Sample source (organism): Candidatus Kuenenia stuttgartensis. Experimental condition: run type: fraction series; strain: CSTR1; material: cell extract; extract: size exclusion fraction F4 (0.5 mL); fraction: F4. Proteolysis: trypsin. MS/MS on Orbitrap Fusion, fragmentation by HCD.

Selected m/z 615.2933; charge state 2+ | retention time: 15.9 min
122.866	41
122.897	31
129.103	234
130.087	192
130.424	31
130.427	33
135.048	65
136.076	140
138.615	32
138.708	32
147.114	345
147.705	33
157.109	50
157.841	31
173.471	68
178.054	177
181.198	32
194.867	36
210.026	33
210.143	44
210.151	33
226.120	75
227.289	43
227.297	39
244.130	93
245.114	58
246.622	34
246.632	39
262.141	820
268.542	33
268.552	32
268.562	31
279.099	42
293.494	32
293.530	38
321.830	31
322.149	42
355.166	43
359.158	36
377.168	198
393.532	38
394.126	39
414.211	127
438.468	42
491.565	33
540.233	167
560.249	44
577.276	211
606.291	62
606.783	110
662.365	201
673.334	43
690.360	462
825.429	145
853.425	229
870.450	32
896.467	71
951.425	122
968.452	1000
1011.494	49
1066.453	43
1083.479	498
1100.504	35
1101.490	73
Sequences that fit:
* RQEYIYDDK	firm
PTMs: none; Mass error: -0.3 ppm; Share of listed intensity explained: 77%; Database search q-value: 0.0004; Precursor neutral mass: 1228.572 Da; Order taken from the database: R1-E3
Labelled peaks:
y1-H2O	129.103
y1-NH3	130.087
immonium Y	136.076
y1	147.114
y2-H2O	244.130
y2-NH3	245.114
y2	262.141
int YD	279.099
y3-H2O	359.158
y3	377.168
int YDD	394.126
b3	414.211
y4	540.233
b4-NH3	560.249
b4	577.276
precursor-H2O++	606.291
precursor-NH3++	606.783
a5	662.365
b5-NH3	673.334
b5	690.360
a6	825.429
b6	853.425
b7-NH3	951.425
b7	968.452
b8-NH3	1066.453
b8	1083.479